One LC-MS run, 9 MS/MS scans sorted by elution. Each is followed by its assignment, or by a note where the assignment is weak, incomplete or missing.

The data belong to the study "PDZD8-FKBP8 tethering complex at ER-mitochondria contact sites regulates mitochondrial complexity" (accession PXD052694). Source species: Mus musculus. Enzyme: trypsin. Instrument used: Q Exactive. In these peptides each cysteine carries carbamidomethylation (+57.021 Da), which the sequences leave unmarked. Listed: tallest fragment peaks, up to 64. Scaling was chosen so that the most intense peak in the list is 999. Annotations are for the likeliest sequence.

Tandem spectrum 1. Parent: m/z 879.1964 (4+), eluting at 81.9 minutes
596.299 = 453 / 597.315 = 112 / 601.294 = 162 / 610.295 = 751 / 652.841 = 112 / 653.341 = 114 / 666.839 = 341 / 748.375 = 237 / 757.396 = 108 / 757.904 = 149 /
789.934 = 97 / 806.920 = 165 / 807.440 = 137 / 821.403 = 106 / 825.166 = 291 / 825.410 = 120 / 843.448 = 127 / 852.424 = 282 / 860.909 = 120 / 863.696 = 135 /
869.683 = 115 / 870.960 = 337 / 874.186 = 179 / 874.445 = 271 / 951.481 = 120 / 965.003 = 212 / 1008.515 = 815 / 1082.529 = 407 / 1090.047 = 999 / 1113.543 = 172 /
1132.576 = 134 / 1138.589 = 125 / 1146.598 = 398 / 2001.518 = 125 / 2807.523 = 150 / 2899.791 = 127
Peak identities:
757.396: y12^2
806.920: y13^2
870.960: y14^2
965.003: y16^2
1008.515: y17^2
1090.047: y18^2
1146.598: y19^2
1082.529: b9
610.295: b10^2
666.839: b11^2
748.375: b12^2
601.294: b10-H2O^2
874.186: parent-NH3^4
757.904: y12^2 13C
Leading candidate: VDYNRLGYTHLYSSTQVSVRPLQHTQYER picked at isotope +3 90%
Molecular formula: C155H236N46O48
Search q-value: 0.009
Precursor neutral mass: 3512.756 Da (M+3 peak)

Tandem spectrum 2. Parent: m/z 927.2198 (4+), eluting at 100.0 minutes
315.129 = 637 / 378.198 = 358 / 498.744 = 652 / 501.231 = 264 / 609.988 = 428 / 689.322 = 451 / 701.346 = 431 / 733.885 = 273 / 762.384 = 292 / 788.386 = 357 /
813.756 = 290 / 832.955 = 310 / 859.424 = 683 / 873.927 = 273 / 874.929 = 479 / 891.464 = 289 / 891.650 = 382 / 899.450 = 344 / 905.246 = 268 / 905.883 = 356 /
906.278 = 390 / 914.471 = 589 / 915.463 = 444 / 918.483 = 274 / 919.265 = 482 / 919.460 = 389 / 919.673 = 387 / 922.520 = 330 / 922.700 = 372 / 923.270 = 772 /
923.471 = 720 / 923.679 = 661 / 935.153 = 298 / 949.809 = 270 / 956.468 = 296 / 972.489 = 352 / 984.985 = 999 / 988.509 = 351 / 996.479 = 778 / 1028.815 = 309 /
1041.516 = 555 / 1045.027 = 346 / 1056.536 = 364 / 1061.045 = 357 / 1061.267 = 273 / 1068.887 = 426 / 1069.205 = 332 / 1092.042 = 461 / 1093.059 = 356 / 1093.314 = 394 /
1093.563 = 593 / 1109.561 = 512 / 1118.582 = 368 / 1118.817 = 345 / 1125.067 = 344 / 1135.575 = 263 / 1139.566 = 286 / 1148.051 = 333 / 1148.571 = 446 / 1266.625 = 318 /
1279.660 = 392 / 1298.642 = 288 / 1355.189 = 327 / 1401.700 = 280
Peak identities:
689.322: y6
788.386: y7
859.424: y8
996.479: y9
498.744: y9^2
1109.561: y10
1279.660: y12
899.450: y17^2
956.468: y18^2
984.985: y19^2
1041.516: y20^2
1092.042: y21^2
813.756: y23^3
1068.887: y29^3
315.129: b3
501.231: b5
988.509: b9
1135.575: b10
1266.625: b11
1298.642: b24^2
1355.189: b25^2
1148.571: b32^3
1148.051: b21-H2O^2
922.700: parent-NH3^4
Leading candidate: GQEVSPKVYFMKQTIGNSCGTIGLIHAVANNQDK picked at isotope +1 98%
Molecular formula: C160H258N46O51S2
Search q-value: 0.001
Precursor neutral mass: 3704.850 Da (M+1 peak)

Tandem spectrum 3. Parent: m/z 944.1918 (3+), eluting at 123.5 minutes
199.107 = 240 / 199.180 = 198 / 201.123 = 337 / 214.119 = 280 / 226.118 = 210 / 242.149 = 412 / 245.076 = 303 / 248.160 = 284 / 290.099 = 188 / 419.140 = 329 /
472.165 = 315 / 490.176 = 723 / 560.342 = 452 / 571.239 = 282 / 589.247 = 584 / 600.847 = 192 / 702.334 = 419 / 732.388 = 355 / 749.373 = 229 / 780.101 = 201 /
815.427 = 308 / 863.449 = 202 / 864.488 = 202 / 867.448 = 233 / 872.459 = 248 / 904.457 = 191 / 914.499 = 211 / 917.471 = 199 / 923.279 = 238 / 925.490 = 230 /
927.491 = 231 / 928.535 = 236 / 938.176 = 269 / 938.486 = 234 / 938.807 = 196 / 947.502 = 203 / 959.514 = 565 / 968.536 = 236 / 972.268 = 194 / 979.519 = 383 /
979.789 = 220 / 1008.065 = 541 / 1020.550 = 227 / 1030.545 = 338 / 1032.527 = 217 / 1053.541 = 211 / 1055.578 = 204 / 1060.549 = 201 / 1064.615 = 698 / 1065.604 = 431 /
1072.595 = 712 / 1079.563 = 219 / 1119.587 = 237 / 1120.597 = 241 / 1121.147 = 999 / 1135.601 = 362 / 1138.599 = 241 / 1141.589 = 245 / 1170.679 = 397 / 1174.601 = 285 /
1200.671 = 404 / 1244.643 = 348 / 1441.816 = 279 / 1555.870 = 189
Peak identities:
248.160: y2
560.342: y5
732.388: y7
959.514: y9
1072.595: y10
1200.671: y11
600.847: y11^2
1441.816: y14
1008.065: y19^2
1064.615: y20^2
1121.147: y21^2
1170.679: y22^2
290.099: b3
419.140: b4
490.176: b5
589.247: b6
702.334: b7
815.427: b8
1135.601: b22^2
1055.578: y10-NH3
472.165: b5-H2O
571.239: b6-H2O
927.491: b18-NH3^2
938.176: parent-NH3^3
242.149: internal LQ
245.076: internal DE
Leading candidate: SSDEAVILCKTAIGALKLNIGDLQATK picked at isotope +1 99%
Molecular formula: C122H213N33O41S
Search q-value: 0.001
Precursor neutral mass: 2829.554 Da (M+1 peak)

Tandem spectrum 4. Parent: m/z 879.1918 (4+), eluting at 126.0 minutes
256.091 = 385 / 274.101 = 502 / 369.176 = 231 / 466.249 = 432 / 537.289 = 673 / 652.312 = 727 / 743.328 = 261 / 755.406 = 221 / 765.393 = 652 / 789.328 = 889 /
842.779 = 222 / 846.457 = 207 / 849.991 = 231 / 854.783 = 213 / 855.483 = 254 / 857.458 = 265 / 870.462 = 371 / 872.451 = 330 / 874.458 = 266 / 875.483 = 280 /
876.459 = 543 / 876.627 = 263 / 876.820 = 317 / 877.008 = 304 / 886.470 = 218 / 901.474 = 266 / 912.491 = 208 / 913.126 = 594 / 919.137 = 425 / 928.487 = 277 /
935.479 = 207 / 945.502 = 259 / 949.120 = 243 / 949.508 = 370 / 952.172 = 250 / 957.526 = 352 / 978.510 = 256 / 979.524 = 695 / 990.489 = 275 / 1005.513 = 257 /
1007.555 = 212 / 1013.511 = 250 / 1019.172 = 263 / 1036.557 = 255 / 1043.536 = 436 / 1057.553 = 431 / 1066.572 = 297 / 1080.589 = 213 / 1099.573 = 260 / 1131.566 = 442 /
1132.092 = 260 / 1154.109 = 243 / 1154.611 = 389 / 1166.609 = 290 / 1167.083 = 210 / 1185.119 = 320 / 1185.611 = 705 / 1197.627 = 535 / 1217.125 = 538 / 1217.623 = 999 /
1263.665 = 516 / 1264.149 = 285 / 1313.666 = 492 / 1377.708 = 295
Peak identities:
855.483: y9
1080.589: y11
849.991: y16^2
1154.109: y21^2
1197.627: y22^2
1313.666: y24^2
1377.708: y25^2
1019.172: y28^3
274.101: b3
256.091: b3-H2O
369.176: b4-H2O
1154.611: y21^2 13C
Leading candidate: GESLADSVQTMSCYADVIVLRHPQPGAVELAAK picked at isotope +1 80%; GESLADSVQ(deam)TMSCYADVIVLRHPQPGAVELAAK 10%
The 1 Da shift has two readings: isotope or deamidation.
Precursor neutral mass: 3512.738 Da (M+1 peak)

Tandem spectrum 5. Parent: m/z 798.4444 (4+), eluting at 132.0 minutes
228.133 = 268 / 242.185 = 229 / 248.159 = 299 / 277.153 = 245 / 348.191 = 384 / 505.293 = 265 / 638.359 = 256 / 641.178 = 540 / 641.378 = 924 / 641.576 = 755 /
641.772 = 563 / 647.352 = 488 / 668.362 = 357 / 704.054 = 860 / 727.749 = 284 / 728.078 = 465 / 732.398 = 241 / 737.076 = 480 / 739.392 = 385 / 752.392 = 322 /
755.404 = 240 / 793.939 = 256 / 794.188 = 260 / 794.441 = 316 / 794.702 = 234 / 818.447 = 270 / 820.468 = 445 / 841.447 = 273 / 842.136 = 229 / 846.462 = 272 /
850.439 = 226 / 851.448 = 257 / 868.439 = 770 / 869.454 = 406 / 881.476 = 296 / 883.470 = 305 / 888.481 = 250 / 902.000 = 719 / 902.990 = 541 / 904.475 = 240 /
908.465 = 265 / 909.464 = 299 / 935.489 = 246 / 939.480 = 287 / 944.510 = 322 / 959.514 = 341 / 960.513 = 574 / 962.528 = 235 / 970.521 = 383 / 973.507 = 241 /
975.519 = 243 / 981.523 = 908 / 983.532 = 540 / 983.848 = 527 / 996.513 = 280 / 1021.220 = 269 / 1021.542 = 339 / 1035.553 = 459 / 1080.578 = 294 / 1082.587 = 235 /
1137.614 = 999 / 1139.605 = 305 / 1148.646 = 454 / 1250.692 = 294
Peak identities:
248.159: y2
505.293: y5
668.362: y6
739.392: y7
868.439: y8
981.523: y9
1080.578: y10
1137.614: y11
1250.692: y12
983.532: y27^3
1021.220: y28^3
242.185: b2
820.468: b15^2
902.000: b16^2
970.521: b17^2
647.352: b17^3
704.054: b19^3
737.076: b20^3
850.439: y8-H2O
755.404: b14-NH3^2
793.939: parent-NH3^4
794.188: parent-NH3^4 13C
794.441: parent-NH3^4 13C2
851.448: y8-H2O 13C
Leading candidate: KLAAQSCALSLVRQLYHLGVIEAYSGLTK picked at isotope +1 90%
Molecular formula: C143H237N39O41S
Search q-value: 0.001
Precursor neutral mass: 3189.748 Da (M+1 peak)

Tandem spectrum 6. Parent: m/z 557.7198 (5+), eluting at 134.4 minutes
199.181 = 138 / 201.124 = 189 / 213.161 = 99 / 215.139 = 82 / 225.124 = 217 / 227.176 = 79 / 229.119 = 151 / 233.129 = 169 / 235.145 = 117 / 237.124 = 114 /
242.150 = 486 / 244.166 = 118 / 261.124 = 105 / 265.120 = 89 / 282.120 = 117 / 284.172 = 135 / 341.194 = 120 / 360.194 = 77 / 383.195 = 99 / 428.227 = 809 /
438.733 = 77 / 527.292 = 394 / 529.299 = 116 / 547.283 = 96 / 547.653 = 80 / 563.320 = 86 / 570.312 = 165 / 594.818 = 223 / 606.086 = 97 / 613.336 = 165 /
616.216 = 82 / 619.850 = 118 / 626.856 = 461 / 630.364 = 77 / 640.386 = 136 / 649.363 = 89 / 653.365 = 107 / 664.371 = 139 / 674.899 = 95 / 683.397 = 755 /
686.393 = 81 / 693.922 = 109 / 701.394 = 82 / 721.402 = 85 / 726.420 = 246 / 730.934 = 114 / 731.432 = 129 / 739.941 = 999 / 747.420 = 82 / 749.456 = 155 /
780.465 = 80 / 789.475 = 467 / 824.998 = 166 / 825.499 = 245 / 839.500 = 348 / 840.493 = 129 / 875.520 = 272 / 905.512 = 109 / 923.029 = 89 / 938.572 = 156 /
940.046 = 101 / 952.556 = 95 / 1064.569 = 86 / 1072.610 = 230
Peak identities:
284.172: y2
341.194: y3
428.227: y4
527.292: y5
640.386: y6
570.312: y10^2
626.856: y11^2
683.397: y12^2
739.941: y13^2
789.475: y14^2
824.998: y15^2
875.520: y16^2
940.046: y17^2
242.150: b2
905.512: b8
653.365: b12^2
1072.610: b19^2
730.934: y13-H2O^2
731.432: y13-NH3^2
780.465: y14-H2O^2
225.124: b2-NH3
594.818: b11-H2O^2
701.394: b13-NH3^2
199.181: internal LL-CO
201.124: internal VE-CO
213.161: internal VL
227.176: internal LL
229.119: internal VE
237.124: internal TY-CO
265.120: internal TY
282.120: internal SGH
825.499: y15^2 13C
Leading candidate: LQTYKTAVETAVLLLRIDDIVSGHK picked at isotope +1 99%
Molecular formula: C125H211N33O38
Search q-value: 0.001
Precursor neutral mass: 2783.563 Da (M+1 peak)

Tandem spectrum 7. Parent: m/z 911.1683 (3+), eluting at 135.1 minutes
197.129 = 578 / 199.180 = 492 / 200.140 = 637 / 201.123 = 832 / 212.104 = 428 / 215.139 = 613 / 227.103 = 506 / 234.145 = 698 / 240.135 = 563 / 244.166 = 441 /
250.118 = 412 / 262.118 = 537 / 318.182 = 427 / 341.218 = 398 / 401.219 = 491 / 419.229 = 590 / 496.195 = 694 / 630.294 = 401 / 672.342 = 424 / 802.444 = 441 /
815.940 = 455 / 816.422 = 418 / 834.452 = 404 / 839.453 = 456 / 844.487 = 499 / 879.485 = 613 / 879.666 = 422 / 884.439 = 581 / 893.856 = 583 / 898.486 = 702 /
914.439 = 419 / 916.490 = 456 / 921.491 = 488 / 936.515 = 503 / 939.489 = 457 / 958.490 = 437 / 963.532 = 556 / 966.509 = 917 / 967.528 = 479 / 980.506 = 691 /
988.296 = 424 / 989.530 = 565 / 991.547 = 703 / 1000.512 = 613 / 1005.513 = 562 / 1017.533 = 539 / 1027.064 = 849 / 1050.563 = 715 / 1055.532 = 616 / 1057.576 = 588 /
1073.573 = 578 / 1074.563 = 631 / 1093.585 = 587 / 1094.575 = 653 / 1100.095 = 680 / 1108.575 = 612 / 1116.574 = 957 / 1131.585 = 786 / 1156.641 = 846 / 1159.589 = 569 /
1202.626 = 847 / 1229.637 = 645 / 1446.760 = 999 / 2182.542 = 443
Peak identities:
234.145: y2
802.444: y7
1131.585: y10
1202.626: y11
1446.760: y13
1100.095: y20^2
318.182: b3
419.229: b4
1057.576: b10
1156.641: b11
898.486: y8-NH3
401.219: b4-H2O
Leading candidate: GLFTLFAGHLVKPFADTLNQVNISK picked at isotope +1 90%
Molecular formula: C128H200N32O34
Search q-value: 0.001
Precursor neutral mass: 2730.483 Da (M+1 peak)

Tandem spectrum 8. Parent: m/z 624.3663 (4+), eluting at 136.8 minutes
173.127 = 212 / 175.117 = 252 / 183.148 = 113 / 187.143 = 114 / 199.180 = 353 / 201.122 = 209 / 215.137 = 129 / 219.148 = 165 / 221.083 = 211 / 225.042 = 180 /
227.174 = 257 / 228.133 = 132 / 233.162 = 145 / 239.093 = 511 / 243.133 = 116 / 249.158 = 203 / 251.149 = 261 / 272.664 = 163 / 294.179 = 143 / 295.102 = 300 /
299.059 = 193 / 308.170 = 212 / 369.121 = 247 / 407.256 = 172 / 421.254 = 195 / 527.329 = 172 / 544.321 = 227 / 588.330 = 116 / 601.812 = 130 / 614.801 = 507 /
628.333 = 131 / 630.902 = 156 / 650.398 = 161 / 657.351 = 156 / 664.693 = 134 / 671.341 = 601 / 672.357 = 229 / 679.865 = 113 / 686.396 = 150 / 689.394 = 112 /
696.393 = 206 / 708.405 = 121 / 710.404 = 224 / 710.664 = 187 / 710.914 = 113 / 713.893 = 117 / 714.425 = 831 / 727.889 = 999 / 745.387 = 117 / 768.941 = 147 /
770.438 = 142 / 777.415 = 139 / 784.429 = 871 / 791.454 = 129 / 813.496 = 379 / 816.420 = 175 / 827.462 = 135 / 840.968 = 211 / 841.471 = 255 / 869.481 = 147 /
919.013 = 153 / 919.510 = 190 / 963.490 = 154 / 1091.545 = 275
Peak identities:
294.179: y2
544.321: y4
272.664: y4^2
714.425: y6
813.496: y7
407.256: y7^2
745.387: b7
816.420: b8
963.490: b9
1091.545: b10
614.801: b11^2
671.341: b12^2
727.889: b13^2
784.429: b14^2
840.968: b15^2
919.013: b17^2
696.393: b19^3
199.180: internal LL-CO
227.174: internal LL
251.149: internal HL
308.170: internal GLH
421.254: internal GLHI
841.471: b15^2 13C
919.510: b17^2 13C
Leading candidate: SSETRAIAFQHLLLLVGLHIFK picked at isotope +1 99%
Molecular formula: C117H189N31O29
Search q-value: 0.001
Precursor neutral mass: 2493.436 Da (M+1 peak)

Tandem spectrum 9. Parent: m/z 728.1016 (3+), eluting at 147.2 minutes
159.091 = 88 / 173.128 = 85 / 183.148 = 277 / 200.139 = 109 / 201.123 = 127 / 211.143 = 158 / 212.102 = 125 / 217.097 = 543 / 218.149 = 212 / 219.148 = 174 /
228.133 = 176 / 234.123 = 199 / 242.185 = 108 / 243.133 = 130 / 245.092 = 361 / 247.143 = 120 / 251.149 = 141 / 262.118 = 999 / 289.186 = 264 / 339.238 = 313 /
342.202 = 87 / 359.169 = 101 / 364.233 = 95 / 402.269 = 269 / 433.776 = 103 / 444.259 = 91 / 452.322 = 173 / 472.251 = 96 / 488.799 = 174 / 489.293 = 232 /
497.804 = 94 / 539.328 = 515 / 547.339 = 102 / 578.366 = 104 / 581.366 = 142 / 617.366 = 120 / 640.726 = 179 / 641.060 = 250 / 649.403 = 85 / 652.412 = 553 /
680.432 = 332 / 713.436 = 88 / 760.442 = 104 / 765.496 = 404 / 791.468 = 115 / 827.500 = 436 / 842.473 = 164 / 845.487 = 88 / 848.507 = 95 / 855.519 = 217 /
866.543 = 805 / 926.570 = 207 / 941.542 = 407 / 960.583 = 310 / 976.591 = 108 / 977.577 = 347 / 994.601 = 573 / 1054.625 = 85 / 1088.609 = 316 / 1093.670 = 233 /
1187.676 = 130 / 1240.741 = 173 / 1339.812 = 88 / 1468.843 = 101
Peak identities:
218.149: y2
289.186: y3
402.269: y4
539.328: y5
652.412: y6
765.496: y7
866.543: y8
433.776: y8^2
994.601: y9
497.804: y9^2
1093.670: y10
547.339: y10^2
1240.741: y11
1339.812: y12
1468.843: y13
791.468: y14^2
855.519: y15^2
960.583: y17^2
640.726: y17^3
262.118: b2
359.169: b3
472.251: b4
713.436: b6
842.473: b7
941.542: b8
1088.609: b9
1187.676: b10
200.139: y2-H2O
201.123: y2-NH3
976.591: y9-H2O
977.577: y9-NH3
488.799: y9-H2O^2
489.293: y9-NH3^2
245.092: b2-NH3
234.123: a2
444.259: a4
183.148: internal PL-CO
211.143: internal PL
212.102: internal NP
219.148: internal VF-CO
228.133: internal VQ
242.185: internal LK
243.133: internal IE
247.143: internal VF
251.149: internal LH
339.238: internal PLK
342.202: internal IEV
364.233: internal LLH
452.322: internal PLKI
581.366: internal PLKIE
680.432: internal PLKIEV
641.060: y17^3 13C
Leading candidate: FNPLKIEVFVQTLLHLAAK picked at isotope +1 99%
Molecular formula: C105H169N25O25
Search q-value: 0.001
Precursor neutral mass: 2181.283 Da (M+1 peak)